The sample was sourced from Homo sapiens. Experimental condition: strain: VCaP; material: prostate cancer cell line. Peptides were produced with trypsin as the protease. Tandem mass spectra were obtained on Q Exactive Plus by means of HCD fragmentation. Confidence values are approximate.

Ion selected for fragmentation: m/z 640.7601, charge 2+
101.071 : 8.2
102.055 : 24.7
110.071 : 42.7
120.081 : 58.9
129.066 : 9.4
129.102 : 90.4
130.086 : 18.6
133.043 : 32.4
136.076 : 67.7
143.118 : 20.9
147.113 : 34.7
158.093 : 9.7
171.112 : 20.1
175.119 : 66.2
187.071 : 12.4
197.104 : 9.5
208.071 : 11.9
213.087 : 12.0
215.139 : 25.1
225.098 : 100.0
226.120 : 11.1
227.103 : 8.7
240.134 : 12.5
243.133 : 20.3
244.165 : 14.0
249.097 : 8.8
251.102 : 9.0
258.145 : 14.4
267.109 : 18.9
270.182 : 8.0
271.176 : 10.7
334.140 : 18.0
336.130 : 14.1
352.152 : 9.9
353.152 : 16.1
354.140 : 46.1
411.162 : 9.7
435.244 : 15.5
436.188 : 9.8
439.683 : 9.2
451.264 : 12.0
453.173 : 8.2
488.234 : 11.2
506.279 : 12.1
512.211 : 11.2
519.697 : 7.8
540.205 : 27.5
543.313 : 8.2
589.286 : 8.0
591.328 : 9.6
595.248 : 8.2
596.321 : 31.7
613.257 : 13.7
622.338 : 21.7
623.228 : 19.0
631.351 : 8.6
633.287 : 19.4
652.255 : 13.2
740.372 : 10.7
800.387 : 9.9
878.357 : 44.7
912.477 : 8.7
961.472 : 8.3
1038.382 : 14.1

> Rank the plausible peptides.
LEC[Carbamidomethyl]PETDC[Carbamidomethyl]EK, probability 99%

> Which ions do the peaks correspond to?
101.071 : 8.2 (unassigned)
102.055 : 24.7 (Imm-E)
110.071 : 42.7 (unassigned)
120.081 : 58.9 (unassigned)
129.066 : 9.4 (unassigned)
129.102 : 90.4 (y1-18)
130.086 : 18.6 (y1-17)
133.043 : 32.4 (Imm-C(cam))
136.076 : 67.7 (unassigned)
143.118 : 20.9 (unassigned)
147.113 : 34.7 (y1)
158.093 : 9.7 (unassigned)
171.112 : 20.1 (unassigned)
175.119 : 66.2 (unassigned)
187.071 : 12.4 (unassigned)
197.104 : 9.5 (unassigned)
208.071 : 11.9 (unassigned)
213.087 : 12.0 (unassigned)
215.139 : 25.1 (a2)
225.098 : 100.0 (unassigned)
226.120 : 11.1 (unassigned)
227.103 : 8.7 (unassigned)
240.134 : 12.5 (unassigned)
243.133 : 20.3 (b2)
244.165 : 14.0 (unassigned)
249.097 : 8.8 (unassigned)
251.102 : 9.0 (unassigned)
258.145 : 14.4 (y2-18)
267.109 : 18.9 (unassigned)
270.182 : 8.0 (unassigned)
271.176 : 10.7 (unassigned)
334.140 : 18.0 (unassigned)
336.130 : 14.1 (unassigned)
352.152 : 9.9 (unassigned)
353.152 : 16.1 (unassigned)
354.140 : 46.1 (unassigned)
411.162 : 9.7 (unassigned)
435.244 : 15.5 (unassigned)
436.188 : 9.8 (y3)
439.683 : 9.2 (y7^2)
451.264 : 12.0 (unassigned)
453.173 : 8.2 (unassigned)
488.234 : 11.2 (unassigned)
506.279 : 12.1 (unassigned)
512.211 : 11.2 (unassigned)
519.697 : 7.8 (y8^2)
540.205 : 27.5 (unassigned)
543.313 : 8.2 (unassigned)
589.286 : 8.0 (unassigned)
591.328 : 9.6 (unassigned)
595.248 : 8.2 (unassigned)
596.321 : 31.7 (unassigned)
613.257 : 13.7 (unassigned)
622.338 : 21.7 (unassigned)
623.228 : 19.0 (unassigned)
631.351 : 8.6 (unassigned)
633.287 : 19.4 (unassigned)
652.255 : 13.2 (y5)
740.372 : 10.7 (unassigned)
800.387 : 9.9 (unassigned)
878.357 : 44.7 (y7)
912.477 : 8.7 (unassigned)
961.472 : 8.3 (unassigned)
1038.382 : 14.1 (y8)

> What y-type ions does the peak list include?
y1, y3, y5, y7 and y8.

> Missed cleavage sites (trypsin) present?
No missed cleavages.

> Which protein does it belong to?
Interferon-induced protein with tetratricopeptide repeats 5 (IFIT5, Q13325), residues 135 to 144.